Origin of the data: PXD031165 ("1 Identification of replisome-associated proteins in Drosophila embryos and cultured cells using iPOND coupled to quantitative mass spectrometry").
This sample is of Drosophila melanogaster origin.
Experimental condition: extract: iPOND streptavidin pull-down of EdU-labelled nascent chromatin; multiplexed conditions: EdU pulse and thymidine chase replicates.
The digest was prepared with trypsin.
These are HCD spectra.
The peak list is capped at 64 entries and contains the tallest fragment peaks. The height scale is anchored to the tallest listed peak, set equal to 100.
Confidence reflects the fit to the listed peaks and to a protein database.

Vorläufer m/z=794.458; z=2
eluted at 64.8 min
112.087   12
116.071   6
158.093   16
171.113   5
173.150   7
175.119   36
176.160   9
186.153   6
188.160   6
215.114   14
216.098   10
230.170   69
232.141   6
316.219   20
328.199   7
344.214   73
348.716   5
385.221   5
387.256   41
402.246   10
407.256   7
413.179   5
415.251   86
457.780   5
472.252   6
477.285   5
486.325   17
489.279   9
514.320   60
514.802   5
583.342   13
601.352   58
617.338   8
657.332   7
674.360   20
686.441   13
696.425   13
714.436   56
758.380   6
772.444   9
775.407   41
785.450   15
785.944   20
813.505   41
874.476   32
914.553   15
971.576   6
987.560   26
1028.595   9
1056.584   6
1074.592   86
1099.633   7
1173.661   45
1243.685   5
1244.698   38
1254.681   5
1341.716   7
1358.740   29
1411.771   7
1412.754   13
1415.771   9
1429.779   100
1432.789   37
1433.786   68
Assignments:
175.119: y1 +R
232.141: y2 +G
402.246: y4 +GL
489.279: y5 +S
617.338: y7 +GA
674.360: y8 +G
775.407: y9 +T
874.476: y10 +V
987.560: y11 +L
1074.592: y12 +S
1173.661: y13 +V
1244.698: y14 +A
344.214: b1 +(tmt)-N
415.251: b2 +A
514.320: b3 +V
601.352: b4 +S
714.436: b5 +L
813.505: b6 +V
914.553: b7 +T
971.576: b8 +G
1028.595: b9 +G
1099.633: b10 +A
1243.685: b12 +SG
158.093: y1-NH3
215.114: y2-NH3
328.199: y3-NH3
385.221: y4-NH3
472.252: y5-NH3
657.332: y8-NH3
758.380: y9-NH3
1056.584: y12-H2O
583.342: b4-H2O
696.425: b5-H2O
316.219: a1
387.256: a2
486.325: a3
686.441: a5
785.450: p-H2O++
785.944: p-NH3++
171.113: AV internal
216.098: TGG internal
112.087: Imm-R-NH3
230.170: whole tag
Likeliest peptide: (tmt)-NAVSLVTGGASGLGR
Estimated probability: 99%
Chemical formula: C64[13C]4H119N20[15N]O22
Calculated mass: 1586.8943 Da
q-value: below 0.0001
From protein: 3-hydroxyacyl-CoA dehydrogenase type-2 (scu, O18404)
Protein positions: 4-18
Residues whose order the peaks leave open: none